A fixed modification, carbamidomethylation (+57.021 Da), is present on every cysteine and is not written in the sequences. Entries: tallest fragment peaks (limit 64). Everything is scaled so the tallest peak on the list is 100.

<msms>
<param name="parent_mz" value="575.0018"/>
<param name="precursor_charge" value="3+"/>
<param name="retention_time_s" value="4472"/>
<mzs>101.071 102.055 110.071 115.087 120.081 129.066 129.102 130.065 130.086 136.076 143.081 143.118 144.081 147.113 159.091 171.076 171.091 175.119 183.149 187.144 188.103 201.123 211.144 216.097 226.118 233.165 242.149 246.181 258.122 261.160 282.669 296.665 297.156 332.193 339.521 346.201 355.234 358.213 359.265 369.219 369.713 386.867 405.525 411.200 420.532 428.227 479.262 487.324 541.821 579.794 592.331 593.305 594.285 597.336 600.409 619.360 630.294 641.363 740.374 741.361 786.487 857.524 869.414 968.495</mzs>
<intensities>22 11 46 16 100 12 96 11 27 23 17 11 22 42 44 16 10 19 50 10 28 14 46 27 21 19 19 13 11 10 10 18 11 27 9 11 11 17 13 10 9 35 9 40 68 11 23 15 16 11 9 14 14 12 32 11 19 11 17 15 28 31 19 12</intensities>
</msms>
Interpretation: NTLKPSPQAWLQLVK
Reliability: very strong, 99%
Not ruled out: -
Molecular formula: C80H131N21O21
Monoisotopic mass: 1721.9828 Da
Explained intensity: 34%
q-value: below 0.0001
Source protein: E3 ubiquitin-protein ligase RNF213 (RNF213, Q63HN8)
Residues: 3873-3887
Taxon: Homo sapiens
Residues whose order the peaks leave open: N1-T2, L3-S6
Identified fragments: 101.071 imm Q | 129.102 y1-H2O | 130.086 y1-NH3 | 147.113 y1 | 159.091 imm W | 188.103 a2 | 216.097 b2 | 246.181 y2 | 297.156 internal-PQA | 355.234 internal-LQL | 359.265 y3 | 369.713 b7++ | 428.227 internal-WLQ | 487.324 y4 | 541.821 y9++ | 600.409 y5 | 641.363 b6 | 786.487 y6 | 857.524 y7

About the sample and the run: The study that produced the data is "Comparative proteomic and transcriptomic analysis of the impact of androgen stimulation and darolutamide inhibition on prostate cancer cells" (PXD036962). Sampled organism(s): Homo sapiens. VCaP cells lysed in 5% SDS, trypsin digestion (S-trap), high-pH reverse phase fractionation into 6 fractions, 2 h nanoLC-MS/MS on Q Exactive Plus, label-free quantification with MaxQuant. Conditions of this sample: strain: VCaP; material: prostate cancer cell line. Digested with trypsin. Precursors were fragmented using HCD; instrument: Q Exactive Plus.